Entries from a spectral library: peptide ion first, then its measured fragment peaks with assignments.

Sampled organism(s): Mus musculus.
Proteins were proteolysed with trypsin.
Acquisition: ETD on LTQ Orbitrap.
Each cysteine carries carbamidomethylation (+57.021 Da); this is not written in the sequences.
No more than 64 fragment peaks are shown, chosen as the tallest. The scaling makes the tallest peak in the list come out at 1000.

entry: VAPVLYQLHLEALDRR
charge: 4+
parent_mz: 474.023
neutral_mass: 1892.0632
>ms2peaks
159.100 (582) z1
178.276 (77)
178.281 (81)
307.678 (191) z5++
359.216 (104)
372.199 (180) z6++
384.260 (131) c4
400.243 (107)
457.207 (215)
457.243 (171)
468.209 (78)
497.344 (218) c5
581.293 (98)
593.333 (119) z15+++
593.666 (189) z15+++ M+1
611.676 (92)
645.347 (140)
653.350 (121)
660.408 (153) c6
680.378 (126)
681.341 (107)
682.389 (69)
682.881 (178)
689.837 (67)
689.889 (283)
696.319 (82)
699.374 (316) z11++
702.838 (524)
703.886 (436)
709.886 (254)
710.389 (1000)
710.847 (216)
711.350 (430)
732.932 (67) c13++
746.900 (94)
755.915 (160) z12++
785.453 (103)
841.411 (96)
867.976 (87)
868.495 (606) c15++
868.997 (746) c15++ M+1
889.998 (327)
915.518 (97)
918.018 (470)
954.493 (84)
1023.537 (69)
1038.608 (90) c9
1063.486 (102)
1151.691 (125) c10
1152.627 (68)
1263.602 (151)
1265.697 (220)
1280.735 (156) c11
1379.777 (68)
1398.748 (94) z11+H
1405.676 (81)
1407.772 (127)
1420.778 (200)
1422.700 (101)
1735.980 (69) c15
1736.987 (173)
1779.995 (71)
1835.026 (68)
1836.033 (141)
Reliability: very high